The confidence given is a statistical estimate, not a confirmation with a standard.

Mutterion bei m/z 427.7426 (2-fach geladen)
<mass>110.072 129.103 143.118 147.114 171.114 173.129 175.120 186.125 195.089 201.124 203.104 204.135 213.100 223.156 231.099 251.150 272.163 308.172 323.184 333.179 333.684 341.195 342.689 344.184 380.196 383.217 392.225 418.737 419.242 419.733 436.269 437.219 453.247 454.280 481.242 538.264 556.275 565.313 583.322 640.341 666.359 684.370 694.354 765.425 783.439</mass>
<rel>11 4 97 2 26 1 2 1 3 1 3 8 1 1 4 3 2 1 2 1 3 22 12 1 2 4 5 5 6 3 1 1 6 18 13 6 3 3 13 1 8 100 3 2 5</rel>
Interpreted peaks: 684.370 [y_6] | 143.118 [a_2] | 171.114 [b_2] | 341.195 [y_3] | 454.280 [y_4] | 583.322 [y_5] | 481.242 [int. TELH] | 342.689 [y_6^2+] | 110.072 [imm(H)] | 666.359 [y_6-H2O] | 204.135 [y_2] | 392.225 [y_7^2+] | 418.737 [parent-H2O^2+] | 783.439 [y_7] | 129.103 [y_1-H2O] | 231.099 [int. TE] | 383.217 [y_7-H2O^2+] | 251.150 [int. LH] | 203.104 [int. TE-CO] | 565.313 [y_5-H2O] | 195.089 [int. HG] | 333.684 [y_6-H2O^2+] | 272.163 [b_3] | 380.196 [int. ELH] | 323.184 [y_3-H2O] | 765.425 [y_7-H2O] | 147.114 [y_1] | 201.124 [int. VT] | 223.156 [int. LH-CO] | 344.184 [int. TEL] | 308.172 [int. LHG] | 437.219 [int. ELHG] | 173.129 [int. VT-CO] | 436.269 [y_4-H2O] | 186.125 [y_2-H2O]
Peptide: AVTELHGK
Confidence in the match: 99%
Theoretical neutral mass: 853.4658 Da
Share of listed intensity explained: 92%
Observed mass: 853.471 Da
Order not fixed by the main ion series: none

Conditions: Source species: Desulfofundulus sp. TPOSR. Sample details: strain: TPOSR (DSM 110707); genome: GCF_011393055.1; material: cells; treatment: lactate (20 mM) as electron donor; time: mid-exponential phase. The digestion used trypsin. The mass spectrometer used was Orbitrap Exploris 480, with HCD as the fragmentation method.